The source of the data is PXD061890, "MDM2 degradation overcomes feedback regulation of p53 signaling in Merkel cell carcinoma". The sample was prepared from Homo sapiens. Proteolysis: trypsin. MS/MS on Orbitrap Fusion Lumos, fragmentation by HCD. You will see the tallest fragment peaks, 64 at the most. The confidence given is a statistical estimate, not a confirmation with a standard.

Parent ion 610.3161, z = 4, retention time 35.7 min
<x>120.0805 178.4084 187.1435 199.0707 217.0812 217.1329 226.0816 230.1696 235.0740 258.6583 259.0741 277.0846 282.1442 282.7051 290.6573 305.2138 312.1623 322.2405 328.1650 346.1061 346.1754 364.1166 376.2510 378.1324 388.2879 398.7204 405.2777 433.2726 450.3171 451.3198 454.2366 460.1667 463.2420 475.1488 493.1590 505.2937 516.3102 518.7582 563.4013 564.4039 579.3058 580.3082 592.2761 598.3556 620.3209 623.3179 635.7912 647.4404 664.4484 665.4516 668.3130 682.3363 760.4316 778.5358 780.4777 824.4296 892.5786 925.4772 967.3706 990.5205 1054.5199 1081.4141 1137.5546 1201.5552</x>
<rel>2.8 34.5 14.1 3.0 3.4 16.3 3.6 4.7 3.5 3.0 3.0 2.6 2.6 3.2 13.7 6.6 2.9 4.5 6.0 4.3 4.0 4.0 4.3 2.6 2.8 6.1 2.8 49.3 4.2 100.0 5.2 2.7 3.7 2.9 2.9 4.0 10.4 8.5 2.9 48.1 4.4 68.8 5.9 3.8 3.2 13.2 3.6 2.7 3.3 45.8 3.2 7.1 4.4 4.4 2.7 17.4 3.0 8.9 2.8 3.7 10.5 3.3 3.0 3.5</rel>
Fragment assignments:
y1 +K(+304.21): 451.3198
y2 +I: 564.4039
y2++: 282.7051
y3 +T: 665.4516
y4 +I: 778.5358
y5 +N: 892.5786
b1 +(+304.21)-Q: 433.2726
b2 +M(+15.99): 580.3082
b4 +PF: 824.4296
b5 +T: 925.4772
b6 +E: 1054.5199
b7 +M(+15.99): 1201.5552
y3-H2O: 647.4404
b2-CH4SO: 516.3102
b4-CH4SO: 760.4316
b6-CH4SO: 990.5205
b7-CH4SO: 1137.5546
a1: 405.2777
internal SE-H2O: 199.0707
internal SE: 217.0812
internal M(+15.99)S: 235.0740
internal EM(+15.99)-H2O: 259.0741
internal EM(+15.99): 277.0846
internal PFT-H2O: 328.1650
internal EM(+15.99)S-H2O: 346.1061
internal PFT: 346.1754
internal EM(+15.99)S: 364.1166
internal TEM(+15.99): 378.1324
internal SEEN: 460.1667
internal EM(+15.99)SE: 493.1590
imm. F: 120.0805
intact tag: 305.2138
Leading candidate: (+304.21)-QM(+15.99)PFTEM(+15.99)SEENITIK(+304.21) (99%)
PTMs: a TMTpro tag on the N-terminus, oxidation on M2, oxidation on M7 and a TMTpro tag on K15; Elemental formula: C93[13C]14H174N20[15N]4O35S2; Share of listed intensity explained: 69%; Backbone bonds with an ion: 11 of 14; Species: Homo sapiens; Residues whose order the peaks leave open: P3-F4, S8-E10